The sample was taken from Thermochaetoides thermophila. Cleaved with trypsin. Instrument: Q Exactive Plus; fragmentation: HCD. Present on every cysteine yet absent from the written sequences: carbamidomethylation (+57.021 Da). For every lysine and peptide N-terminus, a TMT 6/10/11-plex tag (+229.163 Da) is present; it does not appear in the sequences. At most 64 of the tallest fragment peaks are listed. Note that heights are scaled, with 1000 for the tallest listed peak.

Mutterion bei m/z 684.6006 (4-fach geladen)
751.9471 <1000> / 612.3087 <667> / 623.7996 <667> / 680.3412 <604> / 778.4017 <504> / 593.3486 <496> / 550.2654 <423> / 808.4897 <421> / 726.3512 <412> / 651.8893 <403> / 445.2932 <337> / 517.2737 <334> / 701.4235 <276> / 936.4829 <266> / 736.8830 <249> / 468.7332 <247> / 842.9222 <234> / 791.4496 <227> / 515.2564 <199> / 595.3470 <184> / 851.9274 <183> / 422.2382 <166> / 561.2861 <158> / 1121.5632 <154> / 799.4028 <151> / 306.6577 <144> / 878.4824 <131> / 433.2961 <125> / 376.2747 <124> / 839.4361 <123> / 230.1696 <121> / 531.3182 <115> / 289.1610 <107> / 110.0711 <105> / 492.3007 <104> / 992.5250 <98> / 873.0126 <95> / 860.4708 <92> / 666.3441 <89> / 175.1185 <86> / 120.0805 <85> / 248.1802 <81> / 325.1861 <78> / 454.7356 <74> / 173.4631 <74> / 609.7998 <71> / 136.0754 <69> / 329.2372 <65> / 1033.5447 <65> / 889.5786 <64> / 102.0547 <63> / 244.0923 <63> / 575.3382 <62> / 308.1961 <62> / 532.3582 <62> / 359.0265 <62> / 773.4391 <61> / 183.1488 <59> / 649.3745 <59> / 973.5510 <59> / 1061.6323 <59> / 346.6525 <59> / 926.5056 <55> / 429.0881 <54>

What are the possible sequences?
VEPEDHYFLLTEPPLNPPENR
Confidence: 0.99

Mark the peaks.
immonium E (102.0547), immonium H (110.0711), immonium F (120.0805), immonium Y (136.0754), y1 (175.1185), whole tag (230.1696), int(EN) (244.0923), y2 (289.1610), y5 2+ (306.6577), int(PPL) (308.1961), int(PLN) (325.1861), b1 (329.2372), int(PPLN) (422.2382), b6 2+ (468.7332), y4 (515.2564), y9 2+ (517.2737), b7 2+ (550.2654), y5 (612.3087), b8 2+ (623.7996), b9 2+ (680.3412), y6 (726.3512), b10 2+ (736.8830), b11-H2O 2+ (778.4017), b5 (799.4028), y7 (839.4361), b12-H2O 2+ (842.9222), b12 2+ (851.9274), y8 (936.4829), y9 (1033.5447)
Likely also present: VYTPTSNEITVLQGDKPIFR/4 at m/z 684.89, with b2 (492.3007), b3 (593.3486), b5 (791.4496), b6 (878.4824), y5 (889.5786), b7 (992.5250), y7 (1061.6323), b8 (1121.5632)